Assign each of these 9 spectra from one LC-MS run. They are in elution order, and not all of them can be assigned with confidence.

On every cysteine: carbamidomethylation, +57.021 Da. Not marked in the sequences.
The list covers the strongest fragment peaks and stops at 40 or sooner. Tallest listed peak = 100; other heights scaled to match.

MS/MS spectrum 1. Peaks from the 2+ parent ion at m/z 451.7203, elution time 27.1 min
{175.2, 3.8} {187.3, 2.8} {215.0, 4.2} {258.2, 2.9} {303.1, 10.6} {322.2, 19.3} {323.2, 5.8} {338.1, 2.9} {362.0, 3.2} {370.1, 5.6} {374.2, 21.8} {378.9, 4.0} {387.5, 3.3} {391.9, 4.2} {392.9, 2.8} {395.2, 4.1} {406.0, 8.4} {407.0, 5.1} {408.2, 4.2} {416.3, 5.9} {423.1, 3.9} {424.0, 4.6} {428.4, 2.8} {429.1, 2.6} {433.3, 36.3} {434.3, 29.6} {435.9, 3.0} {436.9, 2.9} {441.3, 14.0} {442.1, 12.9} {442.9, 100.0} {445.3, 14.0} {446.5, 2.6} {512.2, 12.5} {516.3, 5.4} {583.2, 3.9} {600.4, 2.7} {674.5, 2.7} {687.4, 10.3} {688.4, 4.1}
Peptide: QEEAAAQR
Conf.: strong
Other possibilities: nothing close
Modifications: none
Share of listed intensity explained: 51%
Cleavages seen: 6 of 7
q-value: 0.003
Order not fixed by the main ion series: Q1-E2
Fragment annotation:
175.2 → y1
258.2 → b2
303.1 → y2
370.1 → b3-NH3
374.2 → y3
441.3 → b4-NH3
442.9 → p-H2O²⁺
445.3 → y4
446.5 → y4+i
512.2 → b5-NH3
516.3 → y5
583.2 → b6-NH3
600.4 → b6

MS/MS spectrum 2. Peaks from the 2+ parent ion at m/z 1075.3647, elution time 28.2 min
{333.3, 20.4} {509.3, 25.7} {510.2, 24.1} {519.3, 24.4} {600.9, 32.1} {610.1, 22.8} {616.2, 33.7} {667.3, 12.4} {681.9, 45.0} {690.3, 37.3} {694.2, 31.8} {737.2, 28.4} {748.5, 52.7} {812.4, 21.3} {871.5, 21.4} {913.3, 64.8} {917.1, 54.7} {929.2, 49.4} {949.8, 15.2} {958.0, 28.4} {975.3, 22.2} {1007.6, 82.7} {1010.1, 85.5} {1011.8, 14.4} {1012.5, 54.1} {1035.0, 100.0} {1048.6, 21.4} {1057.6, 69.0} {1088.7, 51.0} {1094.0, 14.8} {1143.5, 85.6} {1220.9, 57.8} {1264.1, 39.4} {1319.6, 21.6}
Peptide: none found

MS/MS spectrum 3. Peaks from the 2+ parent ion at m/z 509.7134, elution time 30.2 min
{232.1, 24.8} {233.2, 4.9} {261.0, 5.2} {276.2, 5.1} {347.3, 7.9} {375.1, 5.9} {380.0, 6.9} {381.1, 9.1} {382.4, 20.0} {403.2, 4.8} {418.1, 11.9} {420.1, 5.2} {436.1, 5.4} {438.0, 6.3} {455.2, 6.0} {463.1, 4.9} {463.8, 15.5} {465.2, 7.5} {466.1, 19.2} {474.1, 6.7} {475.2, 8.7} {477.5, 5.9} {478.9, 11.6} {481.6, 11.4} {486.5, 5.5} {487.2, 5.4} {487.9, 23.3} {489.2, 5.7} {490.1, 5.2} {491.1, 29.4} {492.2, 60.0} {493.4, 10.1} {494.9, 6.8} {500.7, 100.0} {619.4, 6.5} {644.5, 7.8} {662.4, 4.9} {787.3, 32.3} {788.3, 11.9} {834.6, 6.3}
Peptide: EMGGEPADGR
Conf.: weak
Other possibilities: nothing close
Fragment annotation:
232.1 → y2
261.0 → b2
375.1 → b4
418.1 → y4
500.7 → p-H2O²⁺
787.3 → b8
788.3 → b8+i

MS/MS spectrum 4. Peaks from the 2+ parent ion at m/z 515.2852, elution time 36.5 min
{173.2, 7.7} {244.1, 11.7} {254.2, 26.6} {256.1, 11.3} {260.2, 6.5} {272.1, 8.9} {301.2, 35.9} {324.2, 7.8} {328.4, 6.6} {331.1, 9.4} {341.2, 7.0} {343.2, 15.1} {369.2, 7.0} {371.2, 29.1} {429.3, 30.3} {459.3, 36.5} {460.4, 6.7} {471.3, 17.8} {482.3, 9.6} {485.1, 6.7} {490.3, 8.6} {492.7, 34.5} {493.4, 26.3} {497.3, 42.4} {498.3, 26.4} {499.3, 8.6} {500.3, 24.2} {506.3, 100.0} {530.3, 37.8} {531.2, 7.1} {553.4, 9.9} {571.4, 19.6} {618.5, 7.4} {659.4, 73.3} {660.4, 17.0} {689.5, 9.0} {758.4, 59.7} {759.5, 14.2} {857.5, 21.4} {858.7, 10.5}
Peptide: ATVVEAPNTK
Conf.: strong
Other possibilities: nothing close
Modifications: none
Share of listed intensity explained: 65%
Cleavages seen: 5 of 9
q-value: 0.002
Order not fixed by the main ion series: A1-T2, P7-K10
Fragment annotation:
173.2 → b2
244.1 → a3
254.2 → b3-H2O
272.1 → b3
343.2 → a4
371.2 → b4
429.3 → y8²⁺
459.3 → y4
460.4 → y4+i
482.3 → b5-H2O
500.3 → b5
506.3 → p-H2O²⁺
530.3 → y5
531.2 → y5+i
571.4 → b6
659.4 → y6
660.4 → y6+i
758.4 → y7
759.5 → y7+i
857.5 → y8

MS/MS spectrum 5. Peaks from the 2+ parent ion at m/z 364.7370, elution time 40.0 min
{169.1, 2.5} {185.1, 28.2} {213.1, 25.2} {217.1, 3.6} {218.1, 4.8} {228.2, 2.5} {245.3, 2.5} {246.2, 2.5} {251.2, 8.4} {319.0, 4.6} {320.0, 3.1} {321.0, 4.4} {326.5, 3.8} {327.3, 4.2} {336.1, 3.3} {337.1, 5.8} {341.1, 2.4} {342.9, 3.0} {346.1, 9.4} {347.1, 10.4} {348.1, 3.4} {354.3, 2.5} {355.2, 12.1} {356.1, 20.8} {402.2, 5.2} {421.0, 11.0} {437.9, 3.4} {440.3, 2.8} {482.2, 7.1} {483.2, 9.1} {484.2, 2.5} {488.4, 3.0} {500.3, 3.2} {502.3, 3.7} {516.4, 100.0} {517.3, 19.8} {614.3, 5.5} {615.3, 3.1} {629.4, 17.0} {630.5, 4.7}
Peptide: VLNAIAK
Conf.: weak
Other possibilities: nothing close
Fragment annotation:
185.1 → a2
213.1 → b2
218.1 → y2
327.3 → b3
402.2 → y4
516.4 → y5
517.3 → y5+i
629.4 → y6
630.5 → y6+i

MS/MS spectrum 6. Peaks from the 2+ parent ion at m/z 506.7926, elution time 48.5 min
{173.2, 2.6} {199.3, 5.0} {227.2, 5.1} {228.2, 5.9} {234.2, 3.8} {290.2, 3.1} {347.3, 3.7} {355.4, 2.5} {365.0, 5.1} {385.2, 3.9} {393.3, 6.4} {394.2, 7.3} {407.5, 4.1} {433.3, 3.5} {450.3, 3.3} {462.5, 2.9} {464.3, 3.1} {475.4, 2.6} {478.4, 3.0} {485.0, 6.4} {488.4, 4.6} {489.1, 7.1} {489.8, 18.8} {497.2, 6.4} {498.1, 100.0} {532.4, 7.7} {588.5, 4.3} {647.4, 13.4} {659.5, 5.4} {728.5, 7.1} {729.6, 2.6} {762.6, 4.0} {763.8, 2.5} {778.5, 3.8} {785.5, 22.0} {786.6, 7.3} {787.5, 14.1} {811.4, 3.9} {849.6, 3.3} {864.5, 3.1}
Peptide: LNGPVGQLSK
Conf.: very strong
Other possibilities: nothing close
Modifications: none
Share of listed intensity explained: 54%
Cleavages seen: 6 of 9
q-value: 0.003
Order not fixed by the main ion series: L1-N2, P4-V5, S9-K10
Fragment annotation:
228.2 → b2
234.2 → y2
347.3 → y3
464.3 → b5-NH3
475.4 → y4
498.1 → p-H2O²⁺
532.4 → y5
728.5 → y7
729.6 → y7+i
762.6 → b8-NH3
763.8 → b8-NH3+i
785.5 → y8
786.6 → y8+i
849.6 → b9-NH3

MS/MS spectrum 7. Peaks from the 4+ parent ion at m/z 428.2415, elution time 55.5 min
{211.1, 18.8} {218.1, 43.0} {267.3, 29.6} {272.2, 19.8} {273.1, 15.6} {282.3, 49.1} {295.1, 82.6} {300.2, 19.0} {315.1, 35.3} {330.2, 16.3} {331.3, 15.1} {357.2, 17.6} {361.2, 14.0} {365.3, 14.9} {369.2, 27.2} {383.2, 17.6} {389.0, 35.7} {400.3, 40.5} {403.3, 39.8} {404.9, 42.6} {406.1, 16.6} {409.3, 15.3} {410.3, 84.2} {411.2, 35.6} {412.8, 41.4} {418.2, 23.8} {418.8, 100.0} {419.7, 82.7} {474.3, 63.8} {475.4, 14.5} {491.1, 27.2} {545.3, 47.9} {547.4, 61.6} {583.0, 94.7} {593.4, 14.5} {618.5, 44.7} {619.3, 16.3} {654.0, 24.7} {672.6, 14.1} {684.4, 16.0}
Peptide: KAAPQLTVIEGGAADIR
Conf.: weak
Other possibilities: nothing close
Fragment annotation:
330.2 → y7²⁺
403.3 → y3
474.3 → y4
475.4 → y4+i
545.3 → y5

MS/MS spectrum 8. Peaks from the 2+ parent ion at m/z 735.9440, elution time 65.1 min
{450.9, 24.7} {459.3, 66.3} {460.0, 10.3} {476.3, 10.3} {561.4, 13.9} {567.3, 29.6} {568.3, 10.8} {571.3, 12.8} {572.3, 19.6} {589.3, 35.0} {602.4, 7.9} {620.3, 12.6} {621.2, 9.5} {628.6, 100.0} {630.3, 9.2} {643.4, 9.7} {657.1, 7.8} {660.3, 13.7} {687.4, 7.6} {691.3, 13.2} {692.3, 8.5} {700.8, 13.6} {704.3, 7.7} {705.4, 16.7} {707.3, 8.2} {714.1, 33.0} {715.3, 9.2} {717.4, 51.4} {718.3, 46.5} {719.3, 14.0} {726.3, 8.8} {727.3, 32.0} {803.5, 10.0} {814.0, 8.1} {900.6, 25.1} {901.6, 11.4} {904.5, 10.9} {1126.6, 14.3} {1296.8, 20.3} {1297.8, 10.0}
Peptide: TTVRKAIENLVAR
Conf.: weak
Other possibilities: nothing close
Fragment annotation:
572.3 → y5
657.1 → b6
727.3 → p-H2O²⁺
1126.6 → b10
1296.8 → b12
1297.8 → b12+i

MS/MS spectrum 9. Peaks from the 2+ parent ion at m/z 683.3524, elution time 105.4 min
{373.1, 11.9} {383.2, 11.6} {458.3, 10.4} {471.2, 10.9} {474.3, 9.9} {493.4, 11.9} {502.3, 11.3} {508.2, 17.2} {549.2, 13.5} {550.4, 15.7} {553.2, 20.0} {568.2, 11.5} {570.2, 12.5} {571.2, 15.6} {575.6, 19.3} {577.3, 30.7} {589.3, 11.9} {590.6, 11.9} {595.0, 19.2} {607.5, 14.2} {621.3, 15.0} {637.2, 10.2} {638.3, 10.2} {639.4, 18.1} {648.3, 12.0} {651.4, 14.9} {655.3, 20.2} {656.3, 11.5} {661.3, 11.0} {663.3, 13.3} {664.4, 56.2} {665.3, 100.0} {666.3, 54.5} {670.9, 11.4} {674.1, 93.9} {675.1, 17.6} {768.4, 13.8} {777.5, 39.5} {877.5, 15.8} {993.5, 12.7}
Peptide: DGDTTVIGGIYVR
Conf.: moderate
Other possibilities: nothing close
Fragment annotation:
550.4 → y4
571.2 → b6-H2O
589.3 → b6
607.5 → y5
664.4 → y6
674.1 → p-H2O²⁺
777.5 → y7

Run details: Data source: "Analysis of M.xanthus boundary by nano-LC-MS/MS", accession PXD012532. The sample is from Myxococcus xanthus DK 1622. Conditions of this sample: strain: DK1622; material: colony cells from interaction zone; medium: CTT agar (1.5%); pairing: wild type with wild type (non-boundary); genotype: wild type. enzyme=trypsin. The mass spectrometer used was LTQ Orbitrap Velos, with CID as the fragmentation method. The fragment scans are low resolution (about ±0.5 m/z).